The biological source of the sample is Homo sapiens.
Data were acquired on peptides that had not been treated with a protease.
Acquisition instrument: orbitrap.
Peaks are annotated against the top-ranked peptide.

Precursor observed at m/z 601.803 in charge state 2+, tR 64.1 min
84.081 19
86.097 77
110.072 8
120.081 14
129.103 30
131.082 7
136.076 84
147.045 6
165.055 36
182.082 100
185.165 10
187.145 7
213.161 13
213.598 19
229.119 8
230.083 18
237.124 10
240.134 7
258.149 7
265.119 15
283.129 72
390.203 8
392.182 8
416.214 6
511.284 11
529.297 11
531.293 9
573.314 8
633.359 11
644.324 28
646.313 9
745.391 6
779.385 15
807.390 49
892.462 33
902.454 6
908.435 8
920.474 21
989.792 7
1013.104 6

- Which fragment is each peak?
  84.081 = imm. K-NH3, 86.097 = imm. L/I, 131.082 = a_2, 136.076 = imm. Y, 182.082 = y_1, 229.119 = internal LD, 265.119 = y_2-H2O, 283.129 = y_2, 392.182 = internal LDY, 416.214 = b_4, 511.284 = b_5-H2O, 529.297 = b_5, 644.324 = b_6, 807.390 = b_7, 920.474 = b_8

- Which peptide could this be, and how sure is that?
  ASEKLDYITY
Confidence: very strong

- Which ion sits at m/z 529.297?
  m/z 529.297 is assigned as b_5, that is, the first 5 residues (ASEKL), charge 1+.

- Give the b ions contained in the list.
  b4, b5, b6, b7 and b8.

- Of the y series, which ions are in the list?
  y1 and y2.

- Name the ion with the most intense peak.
  That peak, m/z 182.082, is y_1: the last residue (Y), charge 1+.